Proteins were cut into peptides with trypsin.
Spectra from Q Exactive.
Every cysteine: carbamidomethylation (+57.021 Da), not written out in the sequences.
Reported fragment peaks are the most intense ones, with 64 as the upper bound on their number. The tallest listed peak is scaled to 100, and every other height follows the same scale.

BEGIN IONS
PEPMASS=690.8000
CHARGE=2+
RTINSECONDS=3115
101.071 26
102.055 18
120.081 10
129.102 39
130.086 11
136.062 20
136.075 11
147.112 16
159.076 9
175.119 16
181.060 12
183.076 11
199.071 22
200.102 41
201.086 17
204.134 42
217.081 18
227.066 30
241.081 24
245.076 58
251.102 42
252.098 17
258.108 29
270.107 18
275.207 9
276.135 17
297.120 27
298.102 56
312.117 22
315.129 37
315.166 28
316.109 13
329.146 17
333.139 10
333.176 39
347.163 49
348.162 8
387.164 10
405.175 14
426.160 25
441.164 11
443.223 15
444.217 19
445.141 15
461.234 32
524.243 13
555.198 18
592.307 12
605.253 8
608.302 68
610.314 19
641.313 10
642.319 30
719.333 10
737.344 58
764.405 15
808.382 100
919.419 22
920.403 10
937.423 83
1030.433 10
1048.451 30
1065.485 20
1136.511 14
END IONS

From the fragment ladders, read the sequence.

A neutral mass of 1379.585 Da follows from the precursor at m/z 690.8000 with charge 2+.

y series, C-terminal end first, starting from the mass of water plus a proton (19.018):
y1 147.112: +128.094 = K
y2 204.134: +57.022 = G
y3 333.176: +129.042 = E
y4 461.234: +128.058 = Q
y5 608.302: +147.068 = F
y6 737.344: +129.042 = E
y7 808.382: +71.038 = A
y8 937.423: +129.041 = E
y9 1065.485: +128.062 = Q
y10 1136.511: +71.026 = A
What remains between the final y ion and the whole peptide (MH+)? 244.08 = a gap that fits D + E, or M(+15.99) + P (order open)

These singly charged ions give only part of the sequence: (244.08 Da)AQEAEFQEGK.

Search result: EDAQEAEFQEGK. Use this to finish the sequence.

The gap of 244.08 is ED, calculated 244.070.
Its calculated mass is 1379.584 Da, and the precursor gives 1379.585.

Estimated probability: 0.99
Peak labels:
101.071	imm(Q)
102.055	a1
120.081	imm(F)
129.102	y1-H2O
130.086	y1-NH3
147.112	y1
183.076	EA-H2O internal
200.102	AQ internal
201.086	EA internal
204.134	y2
217.081	a2
227.066	b2-H2O
245.076	b2
258.108	QE internal
276.135	FQ internal
298.102	b3-H2O
315.129	DAQ internal
315.166	y3-H2O
329.146	AQE internal
333.176	y3
387.164	EFQ-H2O internal
405.175	EFQ internal
426.160	b4-H2O
443.223	y4-H2O
461.234	y4
524.243	y9-H2O²⁺
555.198	b5-H2O
608.302	y5
719.333	y6-H2O
737.344	y6
808.382	y7
919.419	y8-H2O
920.403	y8-NH3
937.423	y8
1048.451	y9-NH3
1065.485	y9
1136.511	y10